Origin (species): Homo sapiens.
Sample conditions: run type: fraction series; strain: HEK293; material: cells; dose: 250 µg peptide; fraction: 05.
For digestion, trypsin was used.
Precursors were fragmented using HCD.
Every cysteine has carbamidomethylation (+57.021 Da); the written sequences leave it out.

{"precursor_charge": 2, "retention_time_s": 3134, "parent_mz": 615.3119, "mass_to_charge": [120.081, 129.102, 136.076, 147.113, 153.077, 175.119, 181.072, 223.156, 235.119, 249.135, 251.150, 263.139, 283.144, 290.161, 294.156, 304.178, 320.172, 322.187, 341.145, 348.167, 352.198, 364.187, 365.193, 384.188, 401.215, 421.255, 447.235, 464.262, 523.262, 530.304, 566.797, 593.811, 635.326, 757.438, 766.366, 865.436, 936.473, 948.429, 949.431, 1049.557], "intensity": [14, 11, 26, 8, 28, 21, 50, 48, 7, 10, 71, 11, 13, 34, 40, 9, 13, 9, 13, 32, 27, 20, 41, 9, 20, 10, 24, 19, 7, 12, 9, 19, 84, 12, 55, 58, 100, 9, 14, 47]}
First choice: [Carbamyl]-HLAVMPHPER - firm, 99%
Modified residues: carbamylation on the N-terminus | Chemical formula: C53H84N18O14S | Monoisotopic mass: 1228.6135 Da | Precursor error: -3.5 ppm | Matched intensity: 54% | From protein: Phosphoribosylformylglycinamidine synthase (PFAS, O15067) | Residues: 1291-1300 | Organism: Homo sapiens | Residues whose order the peaks leave open: P6-H7, P8-E9
Fragment ions: 153.077 a1; 175.119 y1; 181.072 b1; 235.119 int. PH; 294.156 b2; 365.193 b3; 384.188 y3-17; 401.215 y3; 464.262 b4; 635.326 y5; 766.366 y6; 865.436 y7; 936.473 y8; 1049.557 y9